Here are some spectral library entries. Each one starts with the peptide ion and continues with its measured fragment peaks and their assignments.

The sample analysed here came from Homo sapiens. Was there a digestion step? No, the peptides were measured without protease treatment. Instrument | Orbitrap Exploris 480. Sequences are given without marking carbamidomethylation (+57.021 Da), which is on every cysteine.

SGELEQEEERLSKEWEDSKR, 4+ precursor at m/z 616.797
102.055	281	imm(E)
103.022	42	?
117.066	188	a2
129.102	81	?
130.050	61	?
145.061	410	b2
155.070	150	?
173.081	59	?
175.119	66	y1
187.071	107	int. GE
197.129	61	?
215.139	108	int. EL-CO
223.119	165	?
243.134	99	int. EL
246.108	52	a3
250.981	53	?
274.104	479	b3
309.127	140	?
355.064	55	?
363.101	67	?
387.191	78	b4
390.246	63	y3
411.020	48	?
412.022	84	?
466.213	44	y7-H2O++
505.275	57	y4
516.235	42	b5
521.604	42	y12+++
548.769	46	?
564.617	57	y13+++
576.282	107	?
576.528	124	?
599.145	279	?
607.631	161	y14+++
607.793	43	?
607.952	103	?
608.299	92	?
612.292	167	precursor-H2O++++
612.543	145	precursor-NH3++++
634.316	70	y5
644.314	92	?
644.645	230	?
650.318	429	y15+++
681.656	98	?
687.329	378	?
693.333	918	y16+++
725.358	84	?
731.027	999	y17+++
768.040	112	?
768.369	173	?
774.043	276	y18+++
781.895	47	y12++
787.373	44	?
793.052	281	y19+++
794.032	41	?
820.394	108	y6
846.426	59	y13++
901.923	50	?
910.942	150	y14++
949.437	67	y7
966.461	55	y15-NH3++
974.972	124	y15++
1039.500	79	y16++
1039.989	86	?
Confidence: 99%

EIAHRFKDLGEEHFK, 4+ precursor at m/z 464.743
102.055	84	a1
110.071	108	imm(H)
120.081	61	imm(F)
129.067	20	?
129.102	84	y1-H2O
130.050	25	?
130.086	32	y1-NH3
146.081	50	?
147.113	46	y1
197.129	68	?
215.139	163	a2
216.121	34	y3++
243.135	17	b2
271.640	55	y4-H2O++
280.646	32	y4++
294.181	68	y2
320.688	18	?
355.539	27	?
374.547	39	?
378.199	28	?
386.450	22	y12++++
404.211	24	y13++++
404.460	28	y13++++ M+1
408.206	25	?
417.557	19	?
417.896	25	?
427.218	25	?
430.220	17	y7++
431.238	36	y3
432.485	19	y14++++
432.739	46	b7-H2O++
451.485	24	?
455.738	80	?
455.986	130	?
456.235	96	?
460.240	832	precursor-H2O++++
460.490	999	precursor-NH3++++
469.246	23	y11+++
469.909	21	?
481.254	22	?
490.259	44	b8-H2O++
506.593	18	?
508.929	19	?
514.933	83	y12+++
521.787	30	?
532.610	24	?
532.936	30	?
538.612	197	y13+++
542.276	17	y4-H2O
560.282	38	y4
570.619	40	b14+++
570.956	67	b14+++ M+1
575.315	26	b10-H2O++
576.312	36	y14+++
576.635	20	?
625.312	21	y10++
639.834	64	b11-H2O++
640.336	67	b11-H2O++ M+1
660.827	35	?
690.347	24	?
704.358	39	b12-H2O++
734.362	17	?
746.346	54	y6
772.892	21	b13-H2O++
Confidence: 99%